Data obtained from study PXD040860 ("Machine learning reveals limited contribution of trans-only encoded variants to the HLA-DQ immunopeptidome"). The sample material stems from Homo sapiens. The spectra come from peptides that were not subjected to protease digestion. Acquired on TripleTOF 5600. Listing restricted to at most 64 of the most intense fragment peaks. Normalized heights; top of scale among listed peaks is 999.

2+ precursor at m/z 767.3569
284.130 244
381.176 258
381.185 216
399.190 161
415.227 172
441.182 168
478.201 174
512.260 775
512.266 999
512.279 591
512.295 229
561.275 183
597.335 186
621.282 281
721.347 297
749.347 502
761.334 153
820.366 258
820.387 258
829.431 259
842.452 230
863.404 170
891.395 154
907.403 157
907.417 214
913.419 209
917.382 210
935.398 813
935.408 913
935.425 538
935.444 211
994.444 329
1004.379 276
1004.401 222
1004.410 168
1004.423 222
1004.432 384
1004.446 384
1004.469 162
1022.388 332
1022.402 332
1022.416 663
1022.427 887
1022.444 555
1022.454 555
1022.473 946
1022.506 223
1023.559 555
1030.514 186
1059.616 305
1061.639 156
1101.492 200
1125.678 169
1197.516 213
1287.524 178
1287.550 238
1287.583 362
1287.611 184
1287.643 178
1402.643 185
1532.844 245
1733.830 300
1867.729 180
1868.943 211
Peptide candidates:
- DRWYQADSPPADL (99%)
Modifications: none; Formula: C68H96N18O23; Monoisotopic mass: 1532.6896 Da; Matched intensity: 27%; Bond coverage: 7 of 12; Source protein: 45 kDa calcium-binding protein (SDF4, Q9BRK5); Taxon: Homo sapiens; Order not fixed by the main ion series: D1-Y4, P10-A11, D12-L13
Interpreted peaks:
mz,ion
381.18,internal-PPAD
415.23,y4
441.18,b3-NH3
512.27,y5
621.28,b4
749.35,b5
820.37,b6
907.40,a7
913.42,y9
917.38,b7-H2O
935.40,b7
1004.42,b8-H2O
1022.43,b8
1101.49,b9-H2O
1287.58,b11